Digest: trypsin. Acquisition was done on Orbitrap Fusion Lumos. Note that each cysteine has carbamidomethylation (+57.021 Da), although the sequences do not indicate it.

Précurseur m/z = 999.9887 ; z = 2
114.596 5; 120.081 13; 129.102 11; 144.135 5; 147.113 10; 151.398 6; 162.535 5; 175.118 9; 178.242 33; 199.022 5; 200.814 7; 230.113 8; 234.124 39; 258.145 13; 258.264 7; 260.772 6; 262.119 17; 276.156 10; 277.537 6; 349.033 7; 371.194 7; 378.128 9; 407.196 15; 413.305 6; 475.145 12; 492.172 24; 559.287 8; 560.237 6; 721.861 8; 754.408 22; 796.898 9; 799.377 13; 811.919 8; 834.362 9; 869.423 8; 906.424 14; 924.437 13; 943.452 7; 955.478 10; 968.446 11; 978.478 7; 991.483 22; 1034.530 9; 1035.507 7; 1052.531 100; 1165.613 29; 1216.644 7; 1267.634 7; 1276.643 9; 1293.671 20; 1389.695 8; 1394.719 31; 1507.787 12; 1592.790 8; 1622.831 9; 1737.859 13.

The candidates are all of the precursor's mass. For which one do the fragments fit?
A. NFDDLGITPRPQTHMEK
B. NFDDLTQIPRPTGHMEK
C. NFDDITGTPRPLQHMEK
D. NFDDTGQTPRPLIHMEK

Candidate B. Matched b and y ions per candidate: 14 for A, 18 for B, 15 for C and 13 for D.

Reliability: 99%
Peak annotations: y9 1052.531 | a2 234.124 | y12 1394.719 | y10 1165.613 | b4 492.172 | y13^2 754.408 | parent-NH3^2 991.483 | y11 1293.671 | b2 262.119 | y3 407.196 | y15 1737.859 | immonium F 120.081 | y2-H2O 258.145 | y7 799.377 | b4-NH3 475.145 | y1-H2O 129.102 | y8 955.478 | y1 147.113 | y2 276.156 | internal FDD 378.128 | y11-NH3 1276.643 | b14^2 796.898 | b7 834.362 | y14 1622.831 | y14^2 811.919 | b14 1592.790 | internal TQ 230.113 | y9-NH3 1035.507